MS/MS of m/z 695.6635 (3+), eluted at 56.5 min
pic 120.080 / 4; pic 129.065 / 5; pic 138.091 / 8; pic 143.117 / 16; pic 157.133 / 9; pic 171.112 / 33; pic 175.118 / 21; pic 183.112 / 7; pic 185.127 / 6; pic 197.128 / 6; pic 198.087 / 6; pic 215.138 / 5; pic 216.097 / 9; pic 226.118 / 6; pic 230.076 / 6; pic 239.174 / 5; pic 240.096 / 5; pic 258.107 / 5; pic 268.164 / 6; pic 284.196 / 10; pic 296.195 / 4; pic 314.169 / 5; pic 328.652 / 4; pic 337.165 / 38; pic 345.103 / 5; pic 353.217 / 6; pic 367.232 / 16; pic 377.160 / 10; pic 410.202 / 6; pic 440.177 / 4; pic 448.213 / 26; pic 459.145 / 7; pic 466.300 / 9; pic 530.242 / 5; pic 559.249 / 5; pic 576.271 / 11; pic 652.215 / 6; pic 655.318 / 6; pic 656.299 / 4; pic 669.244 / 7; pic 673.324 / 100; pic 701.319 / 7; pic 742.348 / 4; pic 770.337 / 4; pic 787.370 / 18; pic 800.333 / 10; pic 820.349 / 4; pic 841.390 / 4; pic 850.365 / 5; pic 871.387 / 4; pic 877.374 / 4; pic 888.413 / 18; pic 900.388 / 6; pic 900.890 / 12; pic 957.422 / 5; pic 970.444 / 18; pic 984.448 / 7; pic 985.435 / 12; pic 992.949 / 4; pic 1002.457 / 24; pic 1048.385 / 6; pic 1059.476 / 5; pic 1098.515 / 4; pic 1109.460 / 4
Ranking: none found
Neutral mass: 2083.969 Da

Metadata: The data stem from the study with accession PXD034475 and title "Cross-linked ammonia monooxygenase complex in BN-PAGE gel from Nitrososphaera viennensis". Sample origin: Nitrososphaera viennensis EN76. Conditions of this sample: strain: EN76; material: membrane protein complex (ammonia monooxygenase band); treatment: DSSO cross-linking; medium: freshwater medium with ammonium chloride and pyruvate, continuous culture; extract: DDM membrane extract, BN-PAGE band 7. Protein cleavage by trypsin. Data were collected with HCD fragmentation on Q Exactive HF.